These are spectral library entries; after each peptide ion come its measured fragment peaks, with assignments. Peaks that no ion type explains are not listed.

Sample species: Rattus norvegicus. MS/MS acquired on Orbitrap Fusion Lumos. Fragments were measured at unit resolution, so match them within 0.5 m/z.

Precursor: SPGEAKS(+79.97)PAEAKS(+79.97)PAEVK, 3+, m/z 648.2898
- 129.1 <100.00> (y1-H2O)
- 147.1 <45.09> (y1)
- 157.1 <70.31> (a2)
- 185.1 <39.14> (b2)
- 242.1 <19.29> (b3)
- 246.1 <74.90> (y2)
- 357.2 <19.65> (y3-H2O)
- 369.1 <16.77> (b7^2 or b8-H3PO4^2)
- 371.1 <23.05> (b4)
- 375.1 <19.18> (y3)
- 442.1 <22.91> (b5)
- 543.3 <77.39> (y5)
- 544.4 <25.78> (y5 13C)
- 570.2 <24.79> (b6)
- 608.2 <16.17> (b12-H2O^2)
- 612.3 <43.43> (y6-H3PO4)
- 615.6 <18.20> (precursor-H3PO4^3)
- 740.3 <15.22> (y7-H3PO4 or b14-H2O^2)
- 838.3 <15.25> (y7)
- 909.3 <18.85> (y8)
- 940.4 <16.41> (y9-H3PO4)
Chance of being right: 99%

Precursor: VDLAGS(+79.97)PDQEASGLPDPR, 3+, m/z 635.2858
- 175.1 <14.55> (y1)
- 187.1 <5.39> (a2)
- 215.1 <5.16> (b2)
- 255.1 <5.73> (y2-NH3)
- 272.1 <100.00> (y2)
- 300.2 <3.32> (a3)
- 328.2 <7.18> (b3)
- 467.2 <6.29> (y4-NH3)
- 484.2 <10.15> (y4)
- 485.2 <4.26> (y4 13C)
- 737.2 <3.59> (b8-H3PO4)
- 741.3 <7.18> (y7)
- 812.4 <5.61> (y8)
Chance of being right: 99%

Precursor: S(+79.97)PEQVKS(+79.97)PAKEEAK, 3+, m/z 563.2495
- 129.1 <100.00> (y1-H2O)
- 147.0 <40.29> (y1)
- 167.0 <18.10> (b2-H3PO4)
- 218.1 <34.73> (y2)
- 296.1 <95.98> (b3-H3PO4)
- 386.7 <32.59> (y7^2)
- 421.3 <52.13> (y8-H3PO4^2)
- 458.1 <27.69> (y4-H2O or b8-H3PO4^2)
- 507.4 <27.71> (b8^2)
- 530.6 <30.93> (precursor-H3PO4^3)
- 604.2 <33.07> (y5)
- 663.5 <15.92> (y12-H3PO4^2)
- 772.3 <32.06> (y7)
- 841.4 <19.08> (y8-H3PO4)
Chance of being right: 99%